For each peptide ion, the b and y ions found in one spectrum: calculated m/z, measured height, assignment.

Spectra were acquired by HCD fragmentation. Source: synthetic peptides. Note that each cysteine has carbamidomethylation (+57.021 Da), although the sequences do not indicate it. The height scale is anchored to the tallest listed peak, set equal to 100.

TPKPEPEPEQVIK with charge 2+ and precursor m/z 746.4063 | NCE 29
1345.70[4.7] [b12],1293.70[6.4] [y11],1232.62[7.8] [b11],
1165.61[75.6] [y10],1133.55[4.9] [b10],1068.56[4.6] [y9],
1005.49[4.1] [b9],939.51[28.6] [y8],842.46[1.0] [y7],
779.39[8.4] [b7],713.42[18.0] [y6],695.88[10.7] [y12++],
673.35[2.6] [b12++],650.35[0.5] [b6],647.36[100.0] [y11++],
616.81[12.7] [b11++],616.37[0.6] [y5],583.31[7.4] [y10++],
567.28[14.0] [b10++],553.30[12.8] [b5],503.25[1.5] [b9++],
487.32[5.1] [y4],470.26[3.6] [y8++],438.73[0.7] [b8++],
424.26[2.1] [b4],390.20[0.4] [b7++],359.27[4.6] [y3],
327.20[52.4] [b3],260.20[15.1] [y2],199.11[22.4] [b2],
147.11[11.8] [y1]

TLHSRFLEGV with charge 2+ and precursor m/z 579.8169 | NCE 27
1041.55[2.8] [b9],984.53[8.1] [b8],944.49[30.7] [y8],
855.48[9.7] [b7],807.44[28.7] [y7],742.40[3.4] [b6],
720.40[3.2] [y6],595.33[2.8] [b5],564.30[0.8] [y5],
529.29[7.9] [y9++],521.28[13.5] [b9++],492.77[31.5] [b8++],
472.75[100.0] [y8++],439.23[1.6] [b4],428.25[7.1] [b7++],
417.23[0.9] [y4],371.70[2.6] [b6++],352.20[13.5] [b3],
304.15[2.9] [y3],215.14[6.8] [b2],175.11[6.6] [y2],
118.09[3.1] [y1]

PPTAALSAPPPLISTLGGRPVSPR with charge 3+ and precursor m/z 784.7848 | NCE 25
1029.10[4.5] [y21++],993.58[8.2] [y20++],958.06[20.3] [y19++],
901.52[39.3] [y18++],858.00[21.6] [y17++],822.48[100.0] [y16++],
806.44[0.5] [b9],773.96[3.3] [y15++],709.39[24.1] [b8],
638.35[6.7] [b7],555.32[0.8] [y5],551.32[15.4] [b6],
438.23[12.3] [b5],367.20[5.5] [b4],296.16[2.0] [b3],
272.17[0.4] [y2],175.12[0.7] [y1]

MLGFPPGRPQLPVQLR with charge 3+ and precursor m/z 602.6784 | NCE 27
837.99[4.3] [y15++],816.46[1.1] [b15++],781.45[46.8] [y14++],
752.94[3.8] [y13++],679.41[100.0] [y12++],630.88[6.0] [y11++],
582.35[0.6] [y10++],546.27[1.0] [b5],449.22[3.3] [b4],
302.15[11.9] [b3],245.13[11.8] [b2],175.12[1.6] [y1]

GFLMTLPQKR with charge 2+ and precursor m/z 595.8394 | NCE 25
986.58[17.3] [y8],873.50[70.5] [y7],742.46[92.6] [y6],
663.35[11.0] [b6],641.41[37.1] [y5],550.27[12.5] [b5],
528.33[100.0] [y4],493.79[80.1] [y8++],449.22[8.5] [b4],
437.25[43.9] [y7++],431.27[1.3] [y3],371.73[6.4] [y6++],
318.18[67.8] [b3],303.21[1.1] [y2],205.10[27.6] [b2],
175.12[8.8] [y1]

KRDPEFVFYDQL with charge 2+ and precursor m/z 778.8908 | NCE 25
1297.62[32.3] [b10],1182.59[26.0] [b9],1157.55[13.4] [y9],
1019.53[39.2] [b8],931.46[2.2] [y7],872.46[69.6] [b7],
784.39[5.7] [y6],773.39[21.0] [b6],713.34[95.3] [b11++],
685.32[26.6] [y5],649.31[100.0] [b10++],626.33[14.3] [b5],
591.80[21.7] [b9++],538.25[19.2] [y4],510.27[14.6] [b8++],
436.73[6.5] [b7++],400.23[52.0] [b3],387.20[1.8] [b6++],
375.19[24.6] [y3],285.20[5.5] [b2],260.16[40.6] [y2],
132.10[1.3] [y1]

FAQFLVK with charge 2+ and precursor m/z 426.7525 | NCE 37
705.43[33.9] [y6],634.39[17.8] [y5],506.33[34.4] [y4],
494.24[3.6] [b4],359.27[29.2] [y3],347.17[100.0] [b3],
246.18[54.1] [y2],219.11[20.6] [b2],147.11[52.1] [y1]

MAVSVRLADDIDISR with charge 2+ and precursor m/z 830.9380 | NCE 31
1486.76[4.3] [b14],1399.72[4.7] [b13],1286.64[64.6] [b12],
1171.61[4.0] [b11],1058.53[49.1] [b10],1017.52[14.1] [y9],
943.50[52.2] [b9],904.44[12.0] [y8],833.40[7.7] [y7],
828.48[4.7] [b8],765.42[2.5] [y14++],729.90[2.9] [y13++],
718.37[54.7] [y6],700.37[3.1] [b13++],680.36[3.1] [y12++],
644.35[10.2] [b6],643.82[4.6] [b12++],636.85[3.5] [y11++],
603.35[63.8] [y5],587.31[3.9] [y10++],490.26[6.2] [y4],
488.25[1.1] [b5],389.19[4.6] [b4],375.24[100.0] [y3],
302.15[7.2] [b3],262.15[9.6] [y2],203.08[17.9] [b2],
175.12[35.5] [y1]

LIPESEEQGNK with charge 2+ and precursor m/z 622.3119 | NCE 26
1017.45[15.9] [y9],920.40[1.7] [y8],798.39[0.4] [b7],
791.35[4.3] [y7],704.32[1.0] [y6],575.28[1.3] [y5],
565.77[1.3] [y10++],509.23[100.0] [y9++],446.24[0.7] [y4],
318.18[0.5] [y3],261.16[0.3] [y2],227.18[5.9] [b2],
147.11[1.3] [y1]

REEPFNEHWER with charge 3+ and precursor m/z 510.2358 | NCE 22
902.40[62.8] [b7],870.39[26.6] [y6],773.36[41.6] [b6],
756.34[29.7] [y5],677.79[48.8] [b10++],659.31[38.9] [b5],
627.30[76.8] [y4],613.27[29.4] [b9++],557.76[68.3] [y8++],
520.23[65.4] [b8++],512.25[32.4] [b4],490.24[100.0] [y3],
451.70[9.4] [b7++],435.70[28.8] [y6++],415.19[71.3] [b3],
387.18[7.6] [b6++],378.67[10.8] [y5++],314.15[59.1] [y4++],
304.16[24.4] [y2],175.12[15.0] [y1]

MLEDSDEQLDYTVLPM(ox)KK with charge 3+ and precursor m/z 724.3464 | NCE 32
1351.73[3.3] [y11],1223.67[12.6] [y10],1176.47[2.7] [b10],
1110.59[19.1] [y9],1020.50[4.3] [y17++],995.56[15.0] [y8],
963.95[8.8] [y16++],948.36[4.2] [b8],899.43[7.0] [y15++],
841.92[6.7] [y14++],832.50[18.1] [y7],820.30[4.0] [b7],
798.40[3.3] [y13++],740.89[2.4] [y12++],731.45[12.4] [y6],
691.26[4.0] [b6],676.37[1.4] [y11++],632.38[28.2] [y5],
612.34[2.0] [y10++],555.80[1.4] [y9++],519.30[100.0] [y4],
498.28[3.3] [y8++],489.20[4.3] [b4],422.24[3.3] [y3],
416.75[2.0] [y7++],374.17[7.7] [b3],316.69[1.3] [y5++],
275.21[7.7] [y2],260.15[2.0] [y4++],245.13[35.9] [b2],
147.11[9.9] [y1]

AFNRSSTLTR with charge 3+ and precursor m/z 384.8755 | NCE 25
764.37[2.1] [b7],664.36[2.4] [y6],663.32[1.9] [b6],
577.33[2.4] [y5],576.29[0.7] [b5],541.29[53.2] [y9++],
490.30[7.2] [y4],489.26[0.6] [b4],467.76[100.0] [y8++],
439.23[0.6] [b8++],410.74[2.9] [y7++],389.25[8.8] [y3],
288.65[0.5] [b5++],276.17[7.6] [y2],245.13[0.5] [b4++],
219.11[4.7] [b2],175.12[2.9] [y1]

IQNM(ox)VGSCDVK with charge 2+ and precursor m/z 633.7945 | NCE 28
1153.50[3.1] [y10],1120.48[1.8] [b10],1025.44[100.0] [y9],
1021.41[4.2] [b9],911.40[16.3] [y8],906.38[0.5] [b8],
764.36[38.0] [y7],746.35[1.5] [b7],665.29[87.5] [y6],
659.32[2.0] [b6],608.27[15.5] [y5],602.30[23.7] [b5],
577.25[39.4] [y10++],521.24[8.9] [y4],513.22[21.0] [y9++],
503.23[20.4] [b4],456.20[2.5] [y8++],382.68[0.2] [y7++],
361.21[5.5] [y3],356.19[17.3] [b3],333.15[0.8] [y6++],
246.18[27.3] [y2],242.15[87.3] [b2],147.11[15.2] [y1]

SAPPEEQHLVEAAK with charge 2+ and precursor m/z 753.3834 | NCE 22
1359.65[0.5] [b13],1347.69[0.6] [y12],1288.62[0.4] [b12],
1250.64[3.7] [y11],1217.58[0.5] [b11],1153.58[0.4] [y10],
1088.54[0.6] [b10],1024.54[0.6] [y9],989.47[0.4] [b9],
895.50[0.5] [y8],767.44[0.8] [y7],739.33[0.3] [b7],
709.87[0.6] [y13++],680.33[0.4] [b13++],674.35[100.0] [y12++],
630.38[0.4] [y6],625.82[0.6] [y11++],611.27[0.4] [b6],
517.30[0.5] [y5],418.23[0.9] [y4],289.19[0.8] [y3],
256.13[1.3] [b3],218.15[0.6] [y2],159.08[0.6] [b2],
147.11[0.5] [y1]